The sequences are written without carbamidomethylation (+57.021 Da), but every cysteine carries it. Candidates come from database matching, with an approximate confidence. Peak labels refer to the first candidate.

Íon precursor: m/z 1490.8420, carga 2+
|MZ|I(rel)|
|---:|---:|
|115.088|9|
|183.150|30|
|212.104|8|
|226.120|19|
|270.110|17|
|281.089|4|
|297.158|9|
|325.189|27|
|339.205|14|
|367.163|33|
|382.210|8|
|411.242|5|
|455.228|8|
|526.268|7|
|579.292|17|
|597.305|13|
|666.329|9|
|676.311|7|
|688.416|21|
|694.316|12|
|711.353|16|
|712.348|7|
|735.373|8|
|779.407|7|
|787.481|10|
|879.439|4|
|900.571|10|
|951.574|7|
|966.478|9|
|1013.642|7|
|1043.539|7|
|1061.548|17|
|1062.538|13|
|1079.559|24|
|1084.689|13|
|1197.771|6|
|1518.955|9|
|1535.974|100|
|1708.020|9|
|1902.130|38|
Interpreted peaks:
- int. NP, 212.10
- int. PQ, 226.12
- int. PGD, 270.11
- int. PIN, 325.19
- int. PQL, 339.21
- int. PPGD, 367.16
- int. GPIN, 382.21
- b8-H2O+, 579.29
- b8+, 597.31
- y6+, 688.42
- b9-NH3+, 694.32
- b9+, 711.35
- y7+, 787.48
- b11+, 879.44
- y8+, 900.57
- y18++, 951.57
- b12+, 966.48
- y9+, 1013.64
- b13-H2O+, 1061.55
- b13-NH3+, 1062.54
- b13+, 1079.56
- y10+, 1084.69
- y11+, 1197.77
- y14-NH3+, 1518.96
- y14+, 1535.97
- y16+, 1708.02
- y18+, 1902.13
Proposed peptide: ASGGGGPINPASLPPGDPQLIAIIVGQLKSR (90%)
Modified residues: none | Elemental formula: C132H222N38O40 | Mass error: +6.3 ppm | Bonds covered: 13 of 30 | Source protein: Biorientation of chromosomes in cell division protein 1-like 2 (BOD1L2, Q8IYS8) | Location: 19-49 | Taxon: Homo sapiens | Residues the ladder does not order: A1-I8, P10-A11, G16-D17, P18-L20, G26-R31

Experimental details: In terms of species, the sample is from Homo sapiens. The sample was digested using trypsin. How were the ions fragmented? By HCD.